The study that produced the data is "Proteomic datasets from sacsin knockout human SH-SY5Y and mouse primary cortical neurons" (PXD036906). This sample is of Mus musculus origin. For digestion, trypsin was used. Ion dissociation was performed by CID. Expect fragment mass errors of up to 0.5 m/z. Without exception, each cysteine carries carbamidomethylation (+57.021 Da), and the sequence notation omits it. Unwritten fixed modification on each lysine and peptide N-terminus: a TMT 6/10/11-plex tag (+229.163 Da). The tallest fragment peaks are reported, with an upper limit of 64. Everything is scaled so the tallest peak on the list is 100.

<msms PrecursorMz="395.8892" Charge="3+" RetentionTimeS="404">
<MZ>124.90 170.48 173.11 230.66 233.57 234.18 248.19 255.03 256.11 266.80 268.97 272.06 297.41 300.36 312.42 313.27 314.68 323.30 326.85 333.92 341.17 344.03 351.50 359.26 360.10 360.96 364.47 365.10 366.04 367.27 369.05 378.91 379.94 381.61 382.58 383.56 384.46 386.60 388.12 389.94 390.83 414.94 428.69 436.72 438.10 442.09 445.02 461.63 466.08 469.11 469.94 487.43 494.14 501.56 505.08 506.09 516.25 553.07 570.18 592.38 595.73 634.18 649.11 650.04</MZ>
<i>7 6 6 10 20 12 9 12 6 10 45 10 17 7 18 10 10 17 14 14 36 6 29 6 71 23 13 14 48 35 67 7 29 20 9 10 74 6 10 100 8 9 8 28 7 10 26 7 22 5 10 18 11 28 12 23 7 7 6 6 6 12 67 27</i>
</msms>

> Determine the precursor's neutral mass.
With 1.00728 as the proton mass, (m/z − 1.00728) × 3 = 1184.646 Da.

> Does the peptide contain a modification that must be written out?
No, there is none to report.

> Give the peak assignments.
233.57	b2++
268.97	b3++
341.17	b5++
389.94	p-H2O+++
438.10	a2
466.08	b2
505.08	y4
506.09	b8++
649.11	y6
650.04	y6 iso1

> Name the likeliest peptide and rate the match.
- HVAGSTQTR (good)

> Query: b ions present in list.
b2, b3, b5 and b8.

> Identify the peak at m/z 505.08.
The annotation at m/z 505.08 is y4, which stands for the last 4 residues (TQTR), charge 1+.

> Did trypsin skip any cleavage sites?
No.